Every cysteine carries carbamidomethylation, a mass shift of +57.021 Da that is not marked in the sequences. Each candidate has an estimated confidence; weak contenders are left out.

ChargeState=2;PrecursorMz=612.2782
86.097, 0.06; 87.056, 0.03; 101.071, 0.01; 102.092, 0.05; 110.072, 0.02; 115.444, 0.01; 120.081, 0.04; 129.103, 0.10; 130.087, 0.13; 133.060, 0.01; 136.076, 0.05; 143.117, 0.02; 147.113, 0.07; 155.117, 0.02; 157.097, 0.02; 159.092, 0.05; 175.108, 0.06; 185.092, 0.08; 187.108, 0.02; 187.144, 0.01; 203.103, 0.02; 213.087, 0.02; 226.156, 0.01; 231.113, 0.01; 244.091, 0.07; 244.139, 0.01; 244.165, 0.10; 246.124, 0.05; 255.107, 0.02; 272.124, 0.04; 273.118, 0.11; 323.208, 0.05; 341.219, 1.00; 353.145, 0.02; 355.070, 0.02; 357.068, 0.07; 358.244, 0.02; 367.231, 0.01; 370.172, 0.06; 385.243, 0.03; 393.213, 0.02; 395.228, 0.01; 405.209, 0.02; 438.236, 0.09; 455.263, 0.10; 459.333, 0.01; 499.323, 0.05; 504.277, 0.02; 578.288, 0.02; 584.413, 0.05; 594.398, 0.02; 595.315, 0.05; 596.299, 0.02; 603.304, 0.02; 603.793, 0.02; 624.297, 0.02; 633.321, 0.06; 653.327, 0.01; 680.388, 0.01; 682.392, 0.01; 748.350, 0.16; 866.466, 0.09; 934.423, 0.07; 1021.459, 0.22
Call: TTSWDEVTER (near certain, 99%)
Mass error: -3.9 ppm | Cleavages seen: 6 of 9 | Observed mass: 1222.542 Da | Stretches of unproven order: T8-R10
Assigned peaks:
y3	405.21
y4	504.28
y5	633.32
y6	748.35
y7	934.42
y8	1021.46
b2	203.10
b2-H2O	185.09
b3-H2O	272.12
a2	175.11
Imm-W	159.09

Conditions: Organism of origin: Verticillium dahliae JR2. Sample conditions: strain: JR2; material: mycelium; medium: potato dextrose medium; time: 72 h growth; extract: GFP-Trap affinity pull-down. The protease here was trypsin. Analysis was carried out on Q Exactive HF. Note that fragments of known charge are reported as if singly charged.